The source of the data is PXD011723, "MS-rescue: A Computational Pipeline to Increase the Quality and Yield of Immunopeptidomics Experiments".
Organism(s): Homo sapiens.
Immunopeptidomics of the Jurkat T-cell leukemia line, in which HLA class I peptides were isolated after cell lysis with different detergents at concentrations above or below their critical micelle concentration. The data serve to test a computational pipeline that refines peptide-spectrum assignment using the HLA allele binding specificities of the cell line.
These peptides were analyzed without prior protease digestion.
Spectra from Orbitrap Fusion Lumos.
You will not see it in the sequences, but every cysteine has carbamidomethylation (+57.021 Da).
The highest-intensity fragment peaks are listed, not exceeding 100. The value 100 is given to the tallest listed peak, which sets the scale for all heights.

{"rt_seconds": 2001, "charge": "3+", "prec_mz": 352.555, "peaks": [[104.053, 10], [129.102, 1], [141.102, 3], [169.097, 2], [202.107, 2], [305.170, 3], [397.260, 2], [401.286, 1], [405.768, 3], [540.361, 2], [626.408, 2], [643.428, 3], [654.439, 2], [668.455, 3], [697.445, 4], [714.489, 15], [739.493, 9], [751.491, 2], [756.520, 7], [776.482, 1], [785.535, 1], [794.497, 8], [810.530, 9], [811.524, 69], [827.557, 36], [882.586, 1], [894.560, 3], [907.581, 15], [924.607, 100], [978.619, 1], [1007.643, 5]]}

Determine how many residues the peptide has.
Length: 9 residues.

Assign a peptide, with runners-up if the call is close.
MPAAKRLRL (0.99)

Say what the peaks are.
mz,ion
104.053,M immonium
141.102,int. PA-28
169.097,int. PA
401.286,y3
405.768,y7-17^2
540.361,y4-17
668.455,y5-17
739.493,y6-17
756.520,y6
810.530,y7-17
827.557,y7
907.581,y8-17
924.607,y8

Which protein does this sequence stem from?
General transcription factor IIF subunit 1 (GTF2F1, P35269), residues 417 to 425.